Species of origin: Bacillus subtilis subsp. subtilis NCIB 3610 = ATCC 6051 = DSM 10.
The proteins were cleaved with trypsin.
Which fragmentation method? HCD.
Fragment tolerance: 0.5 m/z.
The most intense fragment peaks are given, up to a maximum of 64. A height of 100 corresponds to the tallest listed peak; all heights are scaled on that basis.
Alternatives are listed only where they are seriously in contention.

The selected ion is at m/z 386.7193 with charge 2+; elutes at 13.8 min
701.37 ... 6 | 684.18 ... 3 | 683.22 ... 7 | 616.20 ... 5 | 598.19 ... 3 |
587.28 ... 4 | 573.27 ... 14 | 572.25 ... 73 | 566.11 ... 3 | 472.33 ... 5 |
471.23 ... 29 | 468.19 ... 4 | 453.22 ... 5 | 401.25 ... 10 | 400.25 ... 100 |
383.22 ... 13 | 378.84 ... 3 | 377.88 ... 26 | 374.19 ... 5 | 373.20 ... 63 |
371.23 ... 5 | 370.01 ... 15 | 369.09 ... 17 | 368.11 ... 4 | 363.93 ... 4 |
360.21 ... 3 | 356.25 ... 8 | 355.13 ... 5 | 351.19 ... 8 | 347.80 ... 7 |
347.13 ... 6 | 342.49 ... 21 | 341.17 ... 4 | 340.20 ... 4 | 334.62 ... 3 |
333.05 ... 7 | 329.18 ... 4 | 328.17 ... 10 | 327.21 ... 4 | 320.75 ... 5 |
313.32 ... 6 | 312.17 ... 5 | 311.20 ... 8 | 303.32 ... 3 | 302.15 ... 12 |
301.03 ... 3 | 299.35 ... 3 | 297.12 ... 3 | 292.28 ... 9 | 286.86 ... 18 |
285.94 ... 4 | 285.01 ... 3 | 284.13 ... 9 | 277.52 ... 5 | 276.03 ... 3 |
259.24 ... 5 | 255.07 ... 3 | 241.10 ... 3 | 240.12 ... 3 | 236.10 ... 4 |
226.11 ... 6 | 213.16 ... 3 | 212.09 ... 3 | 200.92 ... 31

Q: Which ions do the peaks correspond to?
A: 400.25 = y(3); 471.23 = y(4); 572.25 = y(5); 286.86 = y(5)++; 701.37 = y(6); 351.19 = y(6)++; 200.92 = b(2); 302.15 = b(3); 373.20 = b(4); 383.22 = y(3)-NH3; 284.13 = b(3)-H2O; 355.13 = b(4)-H2O; 377.88 = precursor-H2O++; 374.19 = b(4) isotope; 401.25 = y(3) isotope; 472.33 = y(4) isotope; 573.27 = y(5) isotope

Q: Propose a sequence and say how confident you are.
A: AETAPKR
Probability correct: 99%

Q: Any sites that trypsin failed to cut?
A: It contains 1, located after K6.

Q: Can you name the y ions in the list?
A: y3, y4, y5 and y6.

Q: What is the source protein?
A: Large ribosomal subunit protein uL3 (rplC, P42920), residues 72 to 78.

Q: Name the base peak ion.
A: The signal at m/z 400.25 corresponds to y(3), namely the last 3 residues (PKR), charge 1+.